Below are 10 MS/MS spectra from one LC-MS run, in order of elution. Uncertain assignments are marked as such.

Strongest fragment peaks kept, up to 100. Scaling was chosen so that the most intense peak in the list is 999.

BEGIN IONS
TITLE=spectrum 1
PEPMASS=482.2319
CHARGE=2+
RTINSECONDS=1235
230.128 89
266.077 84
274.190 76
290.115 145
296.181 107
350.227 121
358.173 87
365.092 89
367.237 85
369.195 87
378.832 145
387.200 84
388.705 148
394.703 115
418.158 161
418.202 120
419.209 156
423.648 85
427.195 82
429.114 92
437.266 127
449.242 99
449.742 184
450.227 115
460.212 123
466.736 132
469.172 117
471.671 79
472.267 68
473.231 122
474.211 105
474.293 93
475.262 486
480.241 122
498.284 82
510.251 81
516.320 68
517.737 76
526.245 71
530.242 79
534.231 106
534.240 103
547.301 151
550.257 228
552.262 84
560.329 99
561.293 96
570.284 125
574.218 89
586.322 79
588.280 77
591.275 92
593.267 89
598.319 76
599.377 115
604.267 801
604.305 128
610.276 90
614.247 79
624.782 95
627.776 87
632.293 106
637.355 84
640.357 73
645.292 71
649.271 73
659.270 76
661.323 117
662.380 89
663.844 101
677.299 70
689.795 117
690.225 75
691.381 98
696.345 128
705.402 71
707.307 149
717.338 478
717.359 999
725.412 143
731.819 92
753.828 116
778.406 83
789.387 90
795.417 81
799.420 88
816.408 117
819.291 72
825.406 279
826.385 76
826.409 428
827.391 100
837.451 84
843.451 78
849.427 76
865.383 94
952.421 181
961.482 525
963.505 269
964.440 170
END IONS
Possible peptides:
1. M(+15.99)VLADAGDR - very strong
Precursor error: +0.1 ppm | Explained intensity: 16%
Peaks accounted for: 418.202 y4+; 604.267 y6+; 717.359 y7+; 816.408 y8+; 367.237 b4-CH4SO+; 473.231 precursor-H2O++

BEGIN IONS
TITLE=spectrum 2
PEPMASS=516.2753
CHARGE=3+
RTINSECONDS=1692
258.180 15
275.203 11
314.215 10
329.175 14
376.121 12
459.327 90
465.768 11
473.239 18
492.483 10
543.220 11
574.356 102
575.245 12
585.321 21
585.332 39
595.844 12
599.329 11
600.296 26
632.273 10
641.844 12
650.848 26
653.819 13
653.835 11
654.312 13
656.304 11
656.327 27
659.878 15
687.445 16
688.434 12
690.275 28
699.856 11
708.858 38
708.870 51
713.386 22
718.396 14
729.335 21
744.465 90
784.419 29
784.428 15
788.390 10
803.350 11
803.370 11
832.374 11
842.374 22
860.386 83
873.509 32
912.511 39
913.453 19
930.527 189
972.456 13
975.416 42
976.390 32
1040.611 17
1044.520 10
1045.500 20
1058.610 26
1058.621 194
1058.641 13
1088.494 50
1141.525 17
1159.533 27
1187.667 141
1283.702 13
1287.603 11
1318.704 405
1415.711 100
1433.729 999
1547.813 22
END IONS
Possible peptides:
1. IDMEKGEGLDLAKK - very strong
Precursor error: -2.0 ppm | Explained intensity: 79% | Source protein: Thioredoxin family protein (D1632_08000, A0A3M7LBY7) | Location: 80-93
Peaks accounted for: 275.203 y2+; 459.327 y4+; 574.356 y5+; 687.445 y6+; 744.465 y7+; 873.509 y8+; 930.527 y9+; 465.768 y9++; 1058.621 y10+; 1187.667 y11+; 1318.704 y12+; 1433.729 y13+; 803.370 b7+; 860.386 b8+; 1088.494 b10+; 258.180 y2-NH3+; 912.511 y9-H2O+; 1040.611 y10-H2O+; 585.332 y11-H2O++; 650.848 y12-H2O++; 1415.711 y13-H2O+; 708.858 y13-NH3++; 656.304 b6-H2O+; 842.374 b8-H2O+; 376.121 int DME

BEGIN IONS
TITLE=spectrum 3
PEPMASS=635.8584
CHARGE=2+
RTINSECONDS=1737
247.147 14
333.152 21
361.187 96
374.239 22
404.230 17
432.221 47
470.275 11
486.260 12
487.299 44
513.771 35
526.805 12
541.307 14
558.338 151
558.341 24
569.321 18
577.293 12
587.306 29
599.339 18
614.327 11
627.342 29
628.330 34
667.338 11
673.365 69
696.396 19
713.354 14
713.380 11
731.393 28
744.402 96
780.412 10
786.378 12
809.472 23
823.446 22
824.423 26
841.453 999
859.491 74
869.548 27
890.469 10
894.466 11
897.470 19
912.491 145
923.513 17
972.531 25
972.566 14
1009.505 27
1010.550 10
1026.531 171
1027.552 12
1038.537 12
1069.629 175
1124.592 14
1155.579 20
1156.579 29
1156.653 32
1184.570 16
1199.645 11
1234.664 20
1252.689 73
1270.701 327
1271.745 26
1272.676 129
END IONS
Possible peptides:
1. NSPIKEIDLNK - strong
Precursor error: +7.4 ppm | Explained intensity: 22% | Source protein: Thiol-activated cytolysin (D1631_06400, A0A3M7L8Z7) | Location: 442-452
Peaks accounted for: 374.239 y3+; 731.393 y6+; 859.491 y7+; 972.566 y8+; 1069.629 y9+; 1156.653 y10+; 897.470 b8+; 1010.550 b9+; 1124.592 b10+; 713.380 y6-H2O+; 526.805 y9-NH3++; 627.342 precursor-NH3++; 1270.701 precursor+

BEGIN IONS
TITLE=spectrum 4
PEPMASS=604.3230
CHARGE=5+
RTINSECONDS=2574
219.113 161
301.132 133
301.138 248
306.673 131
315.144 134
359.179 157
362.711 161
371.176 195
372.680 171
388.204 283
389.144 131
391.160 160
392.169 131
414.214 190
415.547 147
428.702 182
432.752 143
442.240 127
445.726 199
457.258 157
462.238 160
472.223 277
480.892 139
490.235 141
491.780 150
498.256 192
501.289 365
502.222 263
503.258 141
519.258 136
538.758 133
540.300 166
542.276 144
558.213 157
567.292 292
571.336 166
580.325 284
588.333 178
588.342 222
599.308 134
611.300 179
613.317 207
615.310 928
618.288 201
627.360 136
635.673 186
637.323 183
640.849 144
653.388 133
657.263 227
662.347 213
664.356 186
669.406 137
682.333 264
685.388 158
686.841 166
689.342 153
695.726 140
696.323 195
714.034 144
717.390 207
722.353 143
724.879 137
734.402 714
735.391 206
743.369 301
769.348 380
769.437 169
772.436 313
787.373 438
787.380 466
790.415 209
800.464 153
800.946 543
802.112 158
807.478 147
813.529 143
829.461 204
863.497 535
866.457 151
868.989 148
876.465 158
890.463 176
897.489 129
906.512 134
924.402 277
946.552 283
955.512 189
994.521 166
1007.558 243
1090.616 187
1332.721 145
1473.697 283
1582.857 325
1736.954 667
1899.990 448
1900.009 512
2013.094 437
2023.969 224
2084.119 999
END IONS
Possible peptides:
1. C(+57.02)KVIDNGFAIYHGPINQNLKFENVVK - strong
Precursor error: +6.4 ppm | Explained intensity: 29% | Source protein: 1-phosphatidylinositol phosphodiesterase (D1632_04085, A0A3M7LGE2) | Location: 108-133
Peaks accounted for: 588.333 y5+; 735.391 y6+; 863.497 y7+; 1090.616 y9+; 1332.721 y11+; 1736.954 y15+; 868.989 y15++; 1900.009 y16+; 2013.094 y17+; 2084.119 y18+; 388.204 b3+; 501.289 b4+; 787.373 b7+; 717.390 y6-H2O+; 1582.857 y14-NH3+; 371.176 b3-NH3+; 2023.969 b18-H2O+; 391.160 int FEN; 414.214 int IYH; 519.258 int KFEN; 567.292 int PINQN

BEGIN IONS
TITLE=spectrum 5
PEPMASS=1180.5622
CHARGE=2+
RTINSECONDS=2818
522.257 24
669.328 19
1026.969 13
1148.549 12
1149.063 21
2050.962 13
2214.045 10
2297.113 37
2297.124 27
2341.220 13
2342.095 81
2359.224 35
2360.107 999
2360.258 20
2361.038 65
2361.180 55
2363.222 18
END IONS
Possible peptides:
1. NM(+15.99)GFEGVHLDIEPHVFPDYK - weak
Peaks accounted for: 522.257 y4+; 669.328 y5+; 2050.962 b18+; 1148.549 precursor-CH4SO++; 2360.107 precursor+

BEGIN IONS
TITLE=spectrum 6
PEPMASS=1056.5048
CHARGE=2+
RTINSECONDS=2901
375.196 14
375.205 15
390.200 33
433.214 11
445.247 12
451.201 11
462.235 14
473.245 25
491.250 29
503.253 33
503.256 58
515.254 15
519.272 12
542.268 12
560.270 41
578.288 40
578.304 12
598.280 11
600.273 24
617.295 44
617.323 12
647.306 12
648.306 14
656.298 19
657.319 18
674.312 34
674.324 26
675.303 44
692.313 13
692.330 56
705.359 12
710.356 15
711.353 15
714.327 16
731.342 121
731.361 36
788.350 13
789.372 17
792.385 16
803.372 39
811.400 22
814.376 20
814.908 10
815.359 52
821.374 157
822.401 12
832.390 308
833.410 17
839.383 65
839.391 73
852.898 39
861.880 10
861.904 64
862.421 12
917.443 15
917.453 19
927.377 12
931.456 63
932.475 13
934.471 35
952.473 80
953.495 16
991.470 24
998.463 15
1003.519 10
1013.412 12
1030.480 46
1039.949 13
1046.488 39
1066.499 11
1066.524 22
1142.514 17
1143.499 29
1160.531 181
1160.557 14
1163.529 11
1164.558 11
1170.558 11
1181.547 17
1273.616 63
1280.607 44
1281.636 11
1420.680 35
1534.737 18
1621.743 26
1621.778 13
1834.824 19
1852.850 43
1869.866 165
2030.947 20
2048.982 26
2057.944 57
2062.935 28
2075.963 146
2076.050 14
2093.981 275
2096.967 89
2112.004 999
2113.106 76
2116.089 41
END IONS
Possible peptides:
1. ELFTSNFINDVTNNQNNK - very strong
Precursor error: +1.5 ppm | Explained intensity: 67% | Source protein: T9SS C-terminal target domain-containing protein (D1632_09960, A0A3M7LEH2) | Location: 300-317
Peaks accounted for: 375.196 y3+; 503.256 y4+; 617.295 y5+; 731.342 y6+; 832.390 y7+; 931.456 y8+; 1046.488 y9+; 1160.531 y10+; 1273.616 y11+; 1420.680 y12+; 1534.737 y13+; 1621.743 y14+; 861.904 y15++; 1869.866 y16+; 390.200 b3+; 491.250 b4+; 578.288 b5+; 692.330 b6+; 839.391 b7+; 952.473 b8+; 1066.524 b9+; 1181.547 b10+; 1280.607 b11+; 600.273 y5-NH3+; 714.327 y6-NH3+; 814.376 y7-H2O+; 815.359 y7-NH3+; 1142.514 y10-H2O+; 1143.499 y10-NH3+; 852.898 y15-H2O++; 1852.850 y16-NH3+; 473.245 b4-H2O+; 560.270 b5-H2O+; 674.312 b6-H2O+; 675.303 b6-NH3+; 821.374 b7-H2O+; 934.471 b8-H2O+; 1163.529 b10-H2O+; 1834.824 b16-NH3+; 811.400 a7+; 2112.004 precursor+; 375.205 int NFI; 462.235 int SNFI

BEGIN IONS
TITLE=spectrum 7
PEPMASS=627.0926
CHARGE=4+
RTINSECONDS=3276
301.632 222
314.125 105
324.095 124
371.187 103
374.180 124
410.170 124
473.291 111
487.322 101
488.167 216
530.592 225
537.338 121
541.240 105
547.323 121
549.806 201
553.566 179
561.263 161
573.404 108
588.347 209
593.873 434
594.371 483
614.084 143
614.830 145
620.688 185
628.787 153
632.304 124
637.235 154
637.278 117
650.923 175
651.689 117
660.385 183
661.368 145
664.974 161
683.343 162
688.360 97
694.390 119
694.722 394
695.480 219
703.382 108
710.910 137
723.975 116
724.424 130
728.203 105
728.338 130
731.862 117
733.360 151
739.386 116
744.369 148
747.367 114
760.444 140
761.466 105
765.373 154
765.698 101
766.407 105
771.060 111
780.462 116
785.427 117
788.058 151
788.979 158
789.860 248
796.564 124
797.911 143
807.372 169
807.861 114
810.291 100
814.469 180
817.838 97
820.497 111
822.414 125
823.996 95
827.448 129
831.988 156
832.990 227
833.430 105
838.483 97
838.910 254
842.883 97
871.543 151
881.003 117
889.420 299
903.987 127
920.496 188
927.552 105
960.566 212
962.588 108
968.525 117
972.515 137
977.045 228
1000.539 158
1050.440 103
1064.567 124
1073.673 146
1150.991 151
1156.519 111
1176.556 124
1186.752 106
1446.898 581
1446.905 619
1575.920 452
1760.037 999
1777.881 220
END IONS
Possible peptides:
1. EFLQNNPSEFILLSIKKEDLK - strong
Precursor error: -4.5 ppm | Explained intensity: 24%
Peaks accounted for: 760.444 y6+; 960.566 y8+; 1073.673 y9+; 537.338 y9++; 1186.752 y10+; 593.873 y10++; 1446.898 y12+; 1575.920 y13+; 831.988 y14++; 1760.037 y15+; 632.304 b5+; 728.338 b6-H2O+; 594.371 y10++ 13C

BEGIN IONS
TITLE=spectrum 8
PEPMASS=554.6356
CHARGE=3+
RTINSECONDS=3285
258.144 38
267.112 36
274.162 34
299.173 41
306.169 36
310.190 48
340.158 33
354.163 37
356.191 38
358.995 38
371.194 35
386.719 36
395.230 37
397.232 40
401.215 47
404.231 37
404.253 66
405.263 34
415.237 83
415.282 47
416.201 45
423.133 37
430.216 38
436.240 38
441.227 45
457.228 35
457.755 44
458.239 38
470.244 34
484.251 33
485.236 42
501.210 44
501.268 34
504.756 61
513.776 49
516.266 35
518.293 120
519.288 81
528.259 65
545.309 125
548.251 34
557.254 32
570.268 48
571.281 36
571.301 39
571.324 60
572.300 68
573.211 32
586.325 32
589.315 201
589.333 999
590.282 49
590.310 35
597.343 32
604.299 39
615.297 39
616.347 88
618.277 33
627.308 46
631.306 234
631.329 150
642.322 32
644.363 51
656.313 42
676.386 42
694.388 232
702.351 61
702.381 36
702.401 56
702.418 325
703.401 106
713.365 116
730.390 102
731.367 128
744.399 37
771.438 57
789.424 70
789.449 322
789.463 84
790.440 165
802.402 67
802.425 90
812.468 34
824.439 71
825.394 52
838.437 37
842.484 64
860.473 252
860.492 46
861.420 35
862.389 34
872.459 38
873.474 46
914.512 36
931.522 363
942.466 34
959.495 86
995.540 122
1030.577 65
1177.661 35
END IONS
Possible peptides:
1. NLGAEM(+15.99)IKLEQSGKK - moderate
Peaks accounted for: 274.162 y5++; 789.449 y7+; 395.230 y7++; 1177.661 y10+; 589.333 y10++; 356.191 b4+; 485.236 b5+; 771.438 y7-H2O+; 386.719 y7-NH3++; 371.194 int LEQ; 401.215 int QSGK
Another precursor seems to contribute: GGAGLQFVAASIANSGLK [z=3] - 404.253 y4+; 484.251 b6+; 518.293 y5+; 702.418 y7+; 730.390 b8+; 872.459 b10+; 931.522 y10+; 959.495 b11+

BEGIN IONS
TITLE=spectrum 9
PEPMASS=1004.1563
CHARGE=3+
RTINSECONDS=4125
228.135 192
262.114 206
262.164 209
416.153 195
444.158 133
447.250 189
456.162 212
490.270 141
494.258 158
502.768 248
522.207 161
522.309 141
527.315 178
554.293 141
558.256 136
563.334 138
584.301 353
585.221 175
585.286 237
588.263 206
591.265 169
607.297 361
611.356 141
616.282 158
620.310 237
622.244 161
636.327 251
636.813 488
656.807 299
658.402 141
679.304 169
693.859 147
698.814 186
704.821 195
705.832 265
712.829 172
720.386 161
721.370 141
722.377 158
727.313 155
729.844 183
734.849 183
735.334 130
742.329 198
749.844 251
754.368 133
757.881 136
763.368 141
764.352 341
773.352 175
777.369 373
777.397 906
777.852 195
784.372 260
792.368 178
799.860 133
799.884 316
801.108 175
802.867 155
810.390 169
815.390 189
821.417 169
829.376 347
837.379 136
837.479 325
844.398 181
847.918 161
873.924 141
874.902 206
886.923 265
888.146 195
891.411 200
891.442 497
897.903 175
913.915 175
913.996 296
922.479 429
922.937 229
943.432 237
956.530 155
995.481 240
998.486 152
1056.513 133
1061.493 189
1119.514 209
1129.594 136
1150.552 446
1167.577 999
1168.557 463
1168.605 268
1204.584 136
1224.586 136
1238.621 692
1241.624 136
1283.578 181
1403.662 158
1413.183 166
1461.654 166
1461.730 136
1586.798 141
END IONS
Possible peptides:
1. TSFNGDLAHLVDMGSAGVAYLNGLC(+57.02)SNVK - very strong
Precursor error: +4.9 ppm | Explained intensity: 32%
Peaks accounted for: 447.250 y4+; 607.297 y5+; 777.397 y7+; 891.442 y8+; 502.768 y9++; 1167.577 y10+; 584.301 y10++; 1238.621 y11+; 622.244 b6+; 735.334 b7+; 943.432 b9+; 1056.513 b10+; 729.844 b14++; 773.352 b15++; 837.379 b17++; 886.923 b18++; 494.258 y9-NH3++; 1150.552 y10-NH3+; 764.352 b15-H2O++; 799.860 b16-H2O++; 913.915 b19-NH3++; 998.486 precursor-NH3+++; 228.135 int AGV

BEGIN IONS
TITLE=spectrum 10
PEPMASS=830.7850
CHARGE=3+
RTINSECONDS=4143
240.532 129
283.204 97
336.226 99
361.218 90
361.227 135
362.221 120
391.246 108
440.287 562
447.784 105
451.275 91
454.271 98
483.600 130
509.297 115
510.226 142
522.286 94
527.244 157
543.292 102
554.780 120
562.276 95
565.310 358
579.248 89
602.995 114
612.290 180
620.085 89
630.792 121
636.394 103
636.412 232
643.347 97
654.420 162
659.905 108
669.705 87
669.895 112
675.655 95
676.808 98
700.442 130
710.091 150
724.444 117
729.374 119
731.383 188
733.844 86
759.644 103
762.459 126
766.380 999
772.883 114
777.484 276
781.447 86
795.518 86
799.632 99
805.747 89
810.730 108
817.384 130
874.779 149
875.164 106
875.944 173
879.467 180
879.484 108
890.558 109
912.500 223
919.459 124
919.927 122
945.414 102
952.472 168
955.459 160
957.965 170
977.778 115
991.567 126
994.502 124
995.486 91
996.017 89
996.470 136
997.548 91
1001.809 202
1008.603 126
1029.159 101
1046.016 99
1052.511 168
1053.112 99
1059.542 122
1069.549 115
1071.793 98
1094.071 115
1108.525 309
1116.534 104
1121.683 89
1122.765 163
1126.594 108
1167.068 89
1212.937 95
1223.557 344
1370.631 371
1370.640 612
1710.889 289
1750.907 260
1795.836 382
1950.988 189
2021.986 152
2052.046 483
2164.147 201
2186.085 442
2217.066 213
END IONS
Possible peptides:
1. NVLLTLSGPLLFNGGDLSNGFSVR - strong
Precursor error: +2.1 ppm | Explained intensity: 23% | Source protein: Fibrobacter succinogenes major paralogous domain-containing protein (D1632_15975, A0A3M7LC58) | Location: 527-550
Peaks accounted for: 361.218 y3+; 565.310 y5+; 766.380 y7+; 879.467 y8+; 994.502 y9+; 1108.525 y11+; 554.780 y11++; 2164.147 y21+; 440.287 b4+; 654.420 b6+; 1008.603 b10+; 1121.683 b11+; 676.808 y13-NH3++; 636.412 b6-H2O+; 781.447 b8-NH3+; 991.567 b10-NH3+

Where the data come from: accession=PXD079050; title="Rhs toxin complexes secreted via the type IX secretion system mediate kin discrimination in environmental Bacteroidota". The sample was taken from Chryseobacterium nematophagum. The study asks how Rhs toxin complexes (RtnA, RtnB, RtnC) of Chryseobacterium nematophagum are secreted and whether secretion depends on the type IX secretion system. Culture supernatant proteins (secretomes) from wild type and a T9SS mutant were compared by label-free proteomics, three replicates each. Experimental condition: material: culture supernatant (secreted proteins); genotype: wild type; time: overnight culture; extract: TCA precipitation. Peptides were produced with trypsin as the protease. Which instrument? timsTOF HT.